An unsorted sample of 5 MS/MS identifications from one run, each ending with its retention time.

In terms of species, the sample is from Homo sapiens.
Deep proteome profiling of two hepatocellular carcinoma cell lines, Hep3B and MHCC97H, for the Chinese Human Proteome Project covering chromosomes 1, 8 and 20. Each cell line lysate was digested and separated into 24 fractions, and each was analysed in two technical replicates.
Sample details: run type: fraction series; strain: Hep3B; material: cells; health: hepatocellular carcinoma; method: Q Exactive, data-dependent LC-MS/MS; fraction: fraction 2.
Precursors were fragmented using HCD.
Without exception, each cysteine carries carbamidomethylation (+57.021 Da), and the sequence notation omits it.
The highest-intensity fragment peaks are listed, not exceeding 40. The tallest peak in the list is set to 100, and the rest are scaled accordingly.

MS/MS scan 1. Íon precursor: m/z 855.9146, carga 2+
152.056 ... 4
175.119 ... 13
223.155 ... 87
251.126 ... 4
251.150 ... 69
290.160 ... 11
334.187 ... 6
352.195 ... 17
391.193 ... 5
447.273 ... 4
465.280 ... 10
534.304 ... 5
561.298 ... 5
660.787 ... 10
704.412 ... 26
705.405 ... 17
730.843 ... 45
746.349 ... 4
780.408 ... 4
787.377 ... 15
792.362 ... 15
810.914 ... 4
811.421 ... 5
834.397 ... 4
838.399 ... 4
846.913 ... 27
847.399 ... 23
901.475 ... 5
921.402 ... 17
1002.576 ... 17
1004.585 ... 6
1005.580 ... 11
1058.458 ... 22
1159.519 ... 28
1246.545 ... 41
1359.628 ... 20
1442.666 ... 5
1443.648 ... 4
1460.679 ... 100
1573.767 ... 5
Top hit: HITLSTHECAGLSER
Match probability: 99%
Peaks accounted for: 175.12 -> y(1) | 223.16 -> a(2) | 251.15 -> b(2) | 334.19 -> b(3)-H2O | 352.20 -> b(3) | 391.19 -> y(3) | 447.27 -> b(4)-H2O | 465.28 -> b(4) | 534.30 -> b(5)-H2O | 561.30 -> y(5) | 730.84 -> y(13)^2 | 787.38 -> y(14)^2 | 792.36 -> y(7) | 846.91 -> precursor-H2O^2 | 847.40 -> precursor-NH3^2 | 921.40 -> y(8) | 1058.46 -> y(9) | 1159.52 -> y(10) | 1246.55 -> y(11) | 1359.63 -> y(12) | 1442.67 -> y(13)-H2O | 1443.65 -> y(13)-NH3 | 1460.68 -> y(13) | 1573.77 -> y(14)
Retention time: 17.3 min

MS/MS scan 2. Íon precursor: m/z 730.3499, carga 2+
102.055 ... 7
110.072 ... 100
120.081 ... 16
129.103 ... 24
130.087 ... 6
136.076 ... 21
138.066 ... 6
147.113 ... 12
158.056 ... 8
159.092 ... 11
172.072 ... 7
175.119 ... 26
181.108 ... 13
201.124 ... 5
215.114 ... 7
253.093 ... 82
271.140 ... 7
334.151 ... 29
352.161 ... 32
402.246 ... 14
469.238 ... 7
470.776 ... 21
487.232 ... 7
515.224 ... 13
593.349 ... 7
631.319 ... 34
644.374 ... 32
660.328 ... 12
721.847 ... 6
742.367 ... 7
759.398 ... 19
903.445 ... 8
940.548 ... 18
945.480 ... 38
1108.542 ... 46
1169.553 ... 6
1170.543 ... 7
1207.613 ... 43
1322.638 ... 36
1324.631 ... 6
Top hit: HDVYWDIEGAVR
Match probability: 99%
Peaks accounted for: 102.06 -> E immonium | 110.07 -> H immonium | 136.08 -> Y immonium | 159.09 -> W immonium | 175.12 -> y(1) | 253.09 -> b(2) | 334.15 -> b(3)-H2O | 352.16 -> b(3) | 402.25 -> y(4) | 487.23 -> a(4) | 515.22 -> b(4) | 644.37 -> y(6) | 742.37 -> y(7)-NH3 | 759.40 -> y(7) | 945.48 -> y(8) | 1108.54 -> y(9) | 1207.61 -> y(10) | 1322.64 -> y(11)
Retention time: 32.8 min

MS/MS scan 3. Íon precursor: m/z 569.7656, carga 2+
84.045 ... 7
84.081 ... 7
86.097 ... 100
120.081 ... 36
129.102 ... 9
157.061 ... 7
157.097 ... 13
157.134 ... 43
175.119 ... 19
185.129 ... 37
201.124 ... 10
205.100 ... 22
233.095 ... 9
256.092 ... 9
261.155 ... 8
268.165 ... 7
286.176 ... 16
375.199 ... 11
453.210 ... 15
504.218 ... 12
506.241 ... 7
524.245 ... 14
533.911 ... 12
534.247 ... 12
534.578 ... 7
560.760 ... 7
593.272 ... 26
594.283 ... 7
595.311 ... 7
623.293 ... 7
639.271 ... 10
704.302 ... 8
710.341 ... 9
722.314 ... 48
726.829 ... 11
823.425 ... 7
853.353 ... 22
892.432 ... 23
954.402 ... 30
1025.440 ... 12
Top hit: LATMESMNGGK
Match probability: 99%
Peaks accounted for: 84.05 -> E-H2O immonium | 84.08 -> K-NH3 immonium | 86.10 -> L/I immonium | 129.10 -> y(1)-H2O | 157.13 -> a(2) | 185.13 -> b(2) | 205.10 -> int. TM-CO | 233.10 -> int. TM | 261.16 -> y(3) | 268.17 -> b(3)-H2O | 286.18 -> b(3) | 375.20 -> y(4) | 504.22 -> y(10)-H2O^2 | 506.24 -> y(5) | 560.76 -> precursor-H2O^2 | 593.27 -> y(6) | 704.30 -> y(7)-H2O | 722.31 -> y(7) | 853.35 -> y(8) | 954.40 -> y(9) | 1025.44 -> y(10)
Retention time: 17.0 min

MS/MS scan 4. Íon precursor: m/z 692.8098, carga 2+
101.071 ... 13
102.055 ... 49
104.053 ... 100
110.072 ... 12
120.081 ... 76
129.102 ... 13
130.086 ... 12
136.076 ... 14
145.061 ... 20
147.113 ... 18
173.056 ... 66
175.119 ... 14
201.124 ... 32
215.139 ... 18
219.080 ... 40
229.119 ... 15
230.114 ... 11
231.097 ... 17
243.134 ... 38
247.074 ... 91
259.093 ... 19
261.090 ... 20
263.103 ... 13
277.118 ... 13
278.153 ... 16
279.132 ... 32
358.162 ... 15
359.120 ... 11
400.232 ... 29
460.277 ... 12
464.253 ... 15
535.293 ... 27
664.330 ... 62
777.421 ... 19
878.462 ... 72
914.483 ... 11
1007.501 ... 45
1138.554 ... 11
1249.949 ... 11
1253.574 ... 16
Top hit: MDMETIEASVMK
Match probability: 99%
Peaks accounted for: 102.06 -> E immonium | 104.05 -> M immonium | 129.10 -> y(1)-H2O | 130.09 -> y(1)-NH3 | 147.11 -> y(1) | 215.14 -> int. TI | 219.08 -> a(2) | 231.10 -> int. ET | 243.13 -> int. IE | 247.07 -> b(2) | 261.09 -> int. ME | 278.15 -> y(2) | 464.25 -> y(4) | 535.29 -> y(5) | 664.33 -> y(6) | 777.42 -> y(7) | 878.46 -> y(8) | 1007.50 -> y(9) | 1138.55 -> y(10) | 1253.57 -> y(11)
Retention time: 40.2 min

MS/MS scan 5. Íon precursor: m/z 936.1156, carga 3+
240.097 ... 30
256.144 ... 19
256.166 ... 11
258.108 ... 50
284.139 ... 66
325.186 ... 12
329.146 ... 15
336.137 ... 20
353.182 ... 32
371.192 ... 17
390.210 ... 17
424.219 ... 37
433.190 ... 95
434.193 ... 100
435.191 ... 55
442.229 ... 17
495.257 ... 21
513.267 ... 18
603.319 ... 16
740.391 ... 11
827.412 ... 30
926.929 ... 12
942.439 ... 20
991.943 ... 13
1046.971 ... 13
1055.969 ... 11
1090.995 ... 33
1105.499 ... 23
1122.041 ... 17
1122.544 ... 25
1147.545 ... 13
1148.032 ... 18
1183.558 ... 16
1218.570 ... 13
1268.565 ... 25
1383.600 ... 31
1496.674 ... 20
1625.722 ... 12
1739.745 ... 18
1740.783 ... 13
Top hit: EQIAAIAQELNELDYYDSHNVNTR
Match probability: 99%
Peaks accounted for: 240.10 -> b(2)-H2O | 256.17 -> int. IAA | 258.11 -> b(2) | 329.15 -> int. AQE | 353.18 -> b(3)-H2O | 371.19 -> b(3) | 390.21 -> y(3) | 424.22 -> b(4)-H2O | 442.23 -> b(4) | 495.26 -> b(5)-H2O | 513.27 -> b(5) | 603.32 -> y(5) | 827.41 -> y(7) | 926.93 -> y(15)^2 | 942.44 -> y(8) | 1046.97 -> y(17)-NH3^2 | 1091.00 -> y(18)^2 | 1105.50 -> y(9) | 1147.55 -> y(19)^2 | 1218.57 -> y(21)^2 | 1268.57 -> y(10) | 1383.60 -> y(11) | 1496.67 -> y(12) | 1625.72 -> y(13) | 1739.75 -> y(14)
Retention time: 45.1 min